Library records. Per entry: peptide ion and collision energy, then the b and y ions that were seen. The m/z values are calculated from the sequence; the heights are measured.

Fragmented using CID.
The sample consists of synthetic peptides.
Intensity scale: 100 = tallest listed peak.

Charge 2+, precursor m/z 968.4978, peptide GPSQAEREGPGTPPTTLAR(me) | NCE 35
370.1721 3 b4
441.2092 1 b5
456.7121 3 b9²⁺
464.2665 2 y9²⁺
474.3035 3 y4
505.2385 1 b10²⁺
512.7929 1 y10²⁺
533.7493 3 b11²⁺
570.2518 3 b6
575.3511 4 y5
584.2731 3 b12²⁺
605.8250 1 y12²⁺
672.4039 6 y6
681.3259 2 b14²⁺
683.8755 100 y13²⁺
726.3529 31 b7
731.8497 2 b15²⁺
748.3968 6 y14²⁺
769.4567 83 y7
782.3735 4 b16²⁺
783.9153 11 y15²⁺
838.9156 19 b17²⁺
847.9446 17 y16²⁺
855.3955 46 b8
870.5043 12 y8
874.4341 13 b18²⁺
891.4607 38 y17²⁺
912.4170 19 b9
927.5258 13 y9
939.9871 25 y18²⁺
1009.4697 3 b10
1024.5786 30 y10
1066.4912 14 b11
1081.6000 92 y11
1167.5389 82 b12
1210.6426 39 y12
1264.5917 1 b13
1462.6921 9 b15
1563.7397 1 b16
1566.8235 2 y15
1676.8239 4 b17
1694.8821 1 y16
1747.8610 44 b18

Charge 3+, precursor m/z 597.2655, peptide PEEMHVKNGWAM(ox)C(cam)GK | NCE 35
227.1026 22 b2
312.6259 5 b5²⁺
356.1452 17 b3
362.1602 2 b6²⁺
364.1649 10 y3
384.6620 2 y6²⁺
426.2076 24 b7²⁺
470.1942 7 y8²⁺
483.2291 22 b8²⁺
487.1857 12 b4
511.2003 20 y4
534.2417 39 y9²⁺
582.2374 63 y5
583.7759 37 y10²⁺
604.7795 7 b10²⁺
624.2446 34 b5
640.2980 5 b11²⁺
652.3054 37 y11²⁺
713.8157 7 b12²⁺
717.8256 20 y12²⁺
723.3130 41 b6
768.3168 15 y6
782.3469 100 y13²⁺
793.8311 10 b13²⁺
822.3418 15 b14²⁺
825.3382 27 y7
846.8682 39 y14²⁺
851.4080 12 b7
939.3812 37 y8
1067.4761 7 y9

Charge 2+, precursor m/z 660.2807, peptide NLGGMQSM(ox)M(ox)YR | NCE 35
228.1343 19 b2
285.1557 7 b3
338.1823 12 y2
342.1772 7 b4
360.1462 4 y5²⁺
424.1755 2 y6²⁺
473.2177 15 b5
485.2177 17 y3
489.6957 6 y7²⁺
518.2065 3 y8²⁺
546.7172 72 y9²⁺
601.2762 17 b6
603.2592 27 y10²⁺
632.2531 21 y4
688.3083 3 b7
719.2851 61 y5
835.3437 4 b8
847.3437 58 y6
978.3842 17 y7
982.3791 7 b9
1035.4056 27 y8
1092.4271 100 y9
1145.4424 10 b10

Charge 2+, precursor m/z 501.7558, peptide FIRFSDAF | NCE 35
166.0863 24 y1
237.1234 6 y2
261.1598 6 b2
352.1503 3 y3
383.6978 4 b6²⁺
417.2609 16 b3
419.2163 27 b7²⁺
428.2216 2 y7²⁺
439.1823 3 y4
564.3293 4 b4
586.2507 8 y5
651.3613 10 b5
742.3519 29 y6
766.3882 18 b6
837.4254 100 b7
855.4359 2 y7

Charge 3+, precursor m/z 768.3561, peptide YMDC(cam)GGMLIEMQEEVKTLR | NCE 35
295.1111 3 b2
410.1380 2 b3
567.3028 3 y9²⁺
570.1687 2 b4
616.4141 2 y5
631.8241 4 y10²⁺
684.2116 1 b6
688.3661 5 y11²⁺
745.4567 6 y6
810.4284 2 y13²⁺
815.2521 1 b7
838.9391 6 y14²⁺
867.4499 18 y15²⁺
947.4652 17 y16²⁺
957.9089 1 b16²⁺
1002.5579 1 y8
1004.9786 100 y17²⁺
1041.4202 1 b9
1070.4989 8 y18²⁺
1170.4628 3 b10

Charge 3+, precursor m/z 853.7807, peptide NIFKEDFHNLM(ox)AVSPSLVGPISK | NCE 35
316.6738 1 b5²⁺
347.2289 1 y3
357.2314 2 y7²⁺
375.2027 6 b3
444.2816 6 y4
449.2738 2 y9²⁺
492.7899 3 y10²⁺
501.3031 22 y5
503.2976 3 b4
516.2509 5 b8²⁺
542.3240 1 y11²⁺
573.2723 17 b9²⁺
577.8426 2 y12²⁺
600.3715 8 y6
629.8144 10 b10²⁺
632.3402 3 b5
651.3603 4 y13²⁺
703.3321 19 b11²⁺
707.9023 7 y14²⁺
713.4556 6 y7
738.8506 39 b12²⁺
747.3672 26 b6
764.9238 9 y15²⁺
788.3848 66 b13²⁺
800.4876 13 y8
831.9009 74 b14²⁺
833.4532 37 y16²⁺
880.4272 3 b15²⁺
894.4356 4 b7
897.5404 76 y9
906.9875 32 y17²⁺
923.9432 2 b16²⁺
964.5009 6 y18²⁺
980.4853 5 b17²⁺
984.5724 100 y10
1029.0222 16 y19²⁺
1030.0195 26 b18²⁺
1031.4945 22 b8
1058.5303 9 b19²⁺
1083.6409 28 y11
1093.0697 10 y20²⁺
1107.0566 2 b20²⁺
1145.5375 4 b9
1154.6780 26 y12
1163.5986 8 b21²⁺
1166.6039 35 y21²⁺
1207.1146 4 b22²⁺
1258.6215 3 b10
1301.7134 16 y13
1405.6569 1 b11
1414.7974 3 y14
1528.8403 2 y15
1575.7625 2 b13
1662.7944 2 b14

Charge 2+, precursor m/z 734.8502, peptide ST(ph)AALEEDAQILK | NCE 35
260.1969 13 y2
269.0533 2 b2
340.0904 6 b3
344.2054 1 y6²⁺
373.2809 18 y3
408.7267 53 y7²⁺
411.1275 22 b4
473.2480 2 y8²⁺
501.3395 18 y4
524.2116 5 b5
529.7900 3 y9²⁺
572.3766 19 y5
600.8271 8 y11²⁺
653.2542 6 b6
687.4036 41 y6
691.3342 5 y12²⁺
782.2968 4 b7
816.4462 77 y7
897.3237 8 b8
945.4888 100 y8
968.3608 3 b9
1058.5729 74 y9
1096.4194 8 b10
1129.6100 21 y10
1200.6471 7 y11
1209.5035 12 b11
1322.5875 13 b12

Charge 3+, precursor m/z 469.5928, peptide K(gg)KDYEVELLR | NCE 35
175.1190 12 y1
201.1472 4 y3²⁺
265.6685 3 y4²⁺
288.2030 17 y2
315.2027 37 y5²⁺
325.1689 4 b4²⁺
371.2401 14 b2
389.6901 43 b5²⁺
401.2871 52 y3
439.2243 89 b6²⁺
461.2556 6 y7²⁺
486.2671 3 b3
503.7456 35 b7²⁺
530.3297 100 y4
560.2877 16 b8²⁺
582.8166 1 y9²⁺
616.8297 6 b9²⁺
629.3981 43 y5
649.3304 6 b4
758.4407 2 y6
778.3730 30 b5
877.4414 6 b6
1006.4840 1 b7

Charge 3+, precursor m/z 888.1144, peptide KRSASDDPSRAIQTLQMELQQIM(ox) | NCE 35
279.1373 9 y2
372.2354 1 b3
380.6828 4 b7²⁺
407.1959 5 y3
429.2092 1 b8²⁺
472.7253 4 b9²⁺
535.2545 4 y4
550.7758 3 b10²⁺
586.2944 3 b11²⁺
642.8364 13 b12²⁺
645.3315 27 b6
648.3385 9 y5
706.8657 28 b13²⁺
757.3895 13 b14²⁺
760.3584 88 b7
777.3811 11 y6
813.9315 48 b15²⁺
857.4112 4 b8
859.9500 16 y14²⁺
877.9608 19 b16²⁺
903.4661 1 y15²⁺
908.4216 5 y7
943.4811 37 b17²⁺
944.4432 11 b9
951.9924 85 y16²⁺
1008.0024 55 b18²⁺
1009.5059 32 y17²⁺
1036.4802 8 y8
1064.5444 60 b19²⁺
1100.5443 1 b10
1110.5354 4 y19²⁺
1128.5737 88 b20²⁺
1149.5642 5 y9
1171.5814 1 b11
1189.5699 1 y21²⁺
1192.6030 100 b21²⁺
1249.1450 62 b22²⁺
1250.6119 41 y10
1267.6205 8 y22²⁺
1378.6705 9 y11

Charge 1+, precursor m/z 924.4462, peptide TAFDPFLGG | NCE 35
435.1874 2 b4
490.2660 31 y5
532.2402 1 b5
605.2930 7 y6
679.3086 12 b6
752.3614 6 y7
792.3926 100 b7
849.4141 25 b8